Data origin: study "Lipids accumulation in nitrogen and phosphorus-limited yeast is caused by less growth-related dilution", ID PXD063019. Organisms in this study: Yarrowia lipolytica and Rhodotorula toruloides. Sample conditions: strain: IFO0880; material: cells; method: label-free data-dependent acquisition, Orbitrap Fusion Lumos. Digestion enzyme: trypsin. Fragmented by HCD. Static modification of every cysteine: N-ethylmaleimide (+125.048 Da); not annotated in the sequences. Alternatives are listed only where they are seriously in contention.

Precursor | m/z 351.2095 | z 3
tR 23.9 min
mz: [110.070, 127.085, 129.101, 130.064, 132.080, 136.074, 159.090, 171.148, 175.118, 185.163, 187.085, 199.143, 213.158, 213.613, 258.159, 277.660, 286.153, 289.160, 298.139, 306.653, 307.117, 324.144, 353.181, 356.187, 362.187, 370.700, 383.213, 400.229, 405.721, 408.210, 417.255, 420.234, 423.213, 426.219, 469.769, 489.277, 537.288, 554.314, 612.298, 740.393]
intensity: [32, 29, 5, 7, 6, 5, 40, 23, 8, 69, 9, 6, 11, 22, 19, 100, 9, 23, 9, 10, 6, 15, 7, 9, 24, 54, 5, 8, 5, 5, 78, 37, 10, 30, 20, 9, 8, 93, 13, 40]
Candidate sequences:
  LVVWHGGRK | 0.99
Formula: C49H78N16O10
Monoisotopic mass: 1050.6087 Da
Intensity explained: 77%
Backbone bonds with an ion: 5 of 8
Order taken from the database: G6-K9
Marked peaks:
417.255  y4
554.314  y5
277.660  y5^2
740.393  y6
370.700  y6^2
420.234  y7^2
469.769  y8^2
213.158  b2
129.101  y1-H2O
400.229  y4-NH3
537.288  y5-NH3
362.187  y6-NH3^2
185.163  a2
171.148  internal VV-CO
199.143  internal VV
258.159  internal VW-CO
286.153  internal VW
324.144  internal WH
408.210  internal HGGR
423.213  internal VWH
110.070  imm H
159.090  imm W